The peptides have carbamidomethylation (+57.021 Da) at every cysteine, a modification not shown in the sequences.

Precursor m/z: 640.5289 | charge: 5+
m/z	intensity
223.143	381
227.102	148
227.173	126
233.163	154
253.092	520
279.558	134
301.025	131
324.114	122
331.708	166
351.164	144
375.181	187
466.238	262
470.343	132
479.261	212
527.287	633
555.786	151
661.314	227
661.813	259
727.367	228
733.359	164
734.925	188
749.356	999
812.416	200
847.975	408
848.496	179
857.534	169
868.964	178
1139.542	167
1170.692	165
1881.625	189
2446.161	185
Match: LLHDPLTTFLSEREPKPDTMKPADYQR, weak, 60%
Precursor neutral mass: 3197.608 Da
Marked peaks: y3 (466.238), y6 (749.356), y6 2+ (375.181), y11 2+ (661.314), b2 (227.173), b4 (479.261), y11 2+ 13C (661.813)

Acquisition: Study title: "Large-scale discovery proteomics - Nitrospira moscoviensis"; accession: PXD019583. Species sampled: Nitrospira moscoviensis. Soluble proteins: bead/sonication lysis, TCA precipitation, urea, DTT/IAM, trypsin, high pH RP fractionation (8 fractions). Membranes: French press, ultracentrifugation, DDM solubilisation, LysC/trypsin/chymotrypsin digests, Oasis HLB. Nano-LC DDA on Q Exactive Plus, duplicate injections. The sample: run type: fraction series; strain: M-1; genome: NZ_CP011801.1; material: cells; medium: NOB mineral salts medium with nitrite; setting: membrane bioreactor, steady state; extract: soluble protein fraction, high pH reversed-phase fractionated; fraction: high pH fraction 8. Digest: trypsin.